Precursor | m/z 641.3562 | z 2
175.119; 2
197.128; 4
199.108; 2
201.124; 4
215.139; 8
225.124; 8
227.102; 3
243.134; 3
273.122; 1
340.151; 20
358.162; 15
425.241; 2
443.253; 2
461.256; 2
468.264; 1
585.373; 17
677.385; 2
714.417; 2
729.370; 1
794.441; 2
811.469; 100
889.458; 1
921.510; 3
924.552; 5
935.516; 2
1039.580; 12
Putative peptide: ELDIPEPTVIR
Estimated probability: 99%
Close rivals: -
Molecular formula: C57H96N14O19
Calculated mass: 1280.6976 Da
Intensity explained: 91%
Backbone bonds with an ion: 6 of 10
From protein: Probable aminopeptidase NPEPL1 isoform X1 (LOC113494458, A0A7E5VJU0)
Residues: 252-262
Taxon: Trichoplusia ni
Observed mass: 1280.698 Da
Peak assignments: y7 at 811.469, b3-H2O at 340.151, y5 at 585.373, b3 at 358.162, y9 at 1039.580, a2 at 215.139, b2-H2O at 225.124, y8 at 924.552, internal TV at 201.124, internal PE at 227.102, b2 at 243.134, y6 at 714.417, y1 at 175.119, y7-NH3 at 794.441, internal PT at 199.108

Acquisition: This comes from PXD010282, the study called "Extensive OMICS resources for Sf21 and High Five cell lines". Species listed for the study: Spodoptera frugiperda and Trichoplusia ni. The proteins were cleaved with trypsin. These are deconvoluted peaks, so an ion of higher charge, the precursor included, can appear at its 1+ m/z.